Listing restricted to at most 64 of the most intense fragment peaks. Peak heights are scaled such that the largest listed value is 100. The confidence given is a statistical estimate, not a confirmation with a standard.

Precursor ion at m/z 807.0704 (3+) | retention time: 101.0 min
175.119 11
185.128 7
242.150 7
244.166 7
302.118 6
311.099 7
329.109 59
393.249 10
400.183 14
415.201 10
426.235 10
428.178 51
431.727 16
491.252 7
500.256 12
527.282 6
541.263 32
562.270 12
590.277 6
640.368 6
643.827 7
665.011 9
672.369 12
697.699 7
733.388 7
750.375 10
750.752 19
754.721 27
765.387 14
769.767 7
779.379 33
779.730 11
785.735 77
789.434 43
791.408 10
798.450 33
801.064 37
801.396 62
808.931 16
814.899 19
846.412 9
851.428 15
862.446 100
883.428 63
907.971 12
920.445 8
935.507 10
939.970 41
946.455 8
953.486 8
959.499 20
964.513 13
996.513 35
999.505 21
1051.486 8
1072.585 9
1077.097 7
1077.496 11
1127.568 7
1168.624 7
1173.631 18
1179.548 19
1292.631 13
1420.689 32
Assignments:
- 175.119: y1
- 185.128: int(IA)
- 242.150: int(QI)
- 311.099: b3-H2O
- 329.109: b3
- 400.183: a4
- 428.178: b4
- 431.727: y8^2
- 491.252: y9-H2O^2
- 500.256: y9^2
- 541.263: b5
- 590.277: b10^2
- 697.699: y18^3
- 750.375: y13^2
- 754.721: y20^3
- 765.387: y7
- 779.379: b13^2
- 785.735: precursor-CH4SO^3
- 791.408: b7
- 798.450: y8-CH4SO
- 801.064: precursor-H2O^3
- 801.396: precursor-NH3^3
- 814.899: y14^2
- 851.428: y15-CH4SO^2
- 862.446: y8
- 883.428: y15^2
- 907.971: y16-CH4SO^2
- 920.445: b8
- 935.507: y9-CH4SO
- 939.970: y16^2
- 964.513: y17-CH4SO^2
- 996.513: y17^2
- 999.505: y9
- 1051.486: b9
- 1127.568: y10
- 1179.548: b10
- 1292.631: b11
- 1420.689: b12
Sequence: [Acetyl]-DGNVLLHEMQIQHPTASM[Oxidation]IAR
P(correct): 0.35
Observed mass: 2418.189 Da

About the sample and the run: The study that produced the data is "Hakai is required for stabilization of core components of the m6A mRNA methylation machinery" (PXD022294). Organism(s): Drosophila melanogaster. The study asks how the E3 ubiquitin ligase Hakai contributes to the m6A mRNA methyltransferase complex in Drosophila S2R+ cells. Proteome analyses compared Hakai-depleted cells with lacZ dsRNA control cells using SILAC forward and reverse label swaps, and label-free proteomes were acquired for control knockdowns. The sample: strain: S2R+; material: cells; silac mix: Hakai knockdown (heavy) vs lacZ control knockdown (light), forward. Enzymatic digestion was performed using trypsin. The spectra come from Q Exactive Plus, and fragmentation was by HCD.